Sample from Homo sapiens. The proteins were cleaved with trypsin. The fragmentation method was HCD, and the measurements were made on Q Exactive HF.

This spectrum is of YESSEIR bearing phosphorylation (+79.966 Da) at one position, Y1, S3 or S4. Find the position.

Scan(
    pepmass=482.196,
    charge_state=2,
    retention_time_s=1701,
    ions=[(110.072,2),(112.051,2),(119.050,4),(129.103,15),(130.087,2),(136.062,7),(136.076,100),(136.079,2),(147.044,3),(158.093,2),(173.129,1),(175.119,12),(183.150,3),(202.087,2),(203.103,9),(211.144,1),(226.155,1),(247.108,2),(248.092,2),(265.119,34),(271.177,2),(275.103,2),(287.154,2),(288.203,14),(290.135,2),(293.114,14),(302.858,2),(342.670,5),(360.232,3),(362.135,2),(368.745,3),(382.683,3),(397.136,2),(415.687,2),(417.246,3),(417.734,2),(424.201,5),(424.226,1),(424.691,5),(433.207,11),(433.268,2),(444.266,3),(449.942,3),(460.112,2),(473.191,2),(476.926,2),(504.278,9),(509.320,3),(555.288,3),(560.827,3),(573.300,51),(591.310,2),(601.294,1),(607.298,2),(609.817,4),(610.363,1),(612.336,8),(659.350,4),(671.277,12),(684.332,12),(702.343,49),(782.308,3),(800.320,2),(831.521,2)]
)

Compatible with b3 at 460.112 and y4 at 504.278: S3. Not compatible: S4. Looking at b2 at 293.114, y5 at 671.277 and y6 at 800.320, the match is with S3, not with Y1. Site: S3. Peptide: YES(ph)SEIR.

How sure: 99%
Fragment annotation: y1 (175.119) | y2 (288.203) | y3 (417.246) | y4 (504.278) | y5 (671.277) | y6 (800.320) | b2 (293.114) | b3 (460.112) | y1-NH3 (158.093) | y2-NH3 (271.177) | y5-H3PO4 (573.300) | y5-H3PO4++ (287.154) | y6-H3PO4 (702.343) | y6-H2O (782.308) | b2-H2O (275.103) | b3-H3PO4 (362.135) | a2 (265.119) | parent-H3PO4++ (433.207) | parent-H2O++ (473.191) | imm Y (136.076)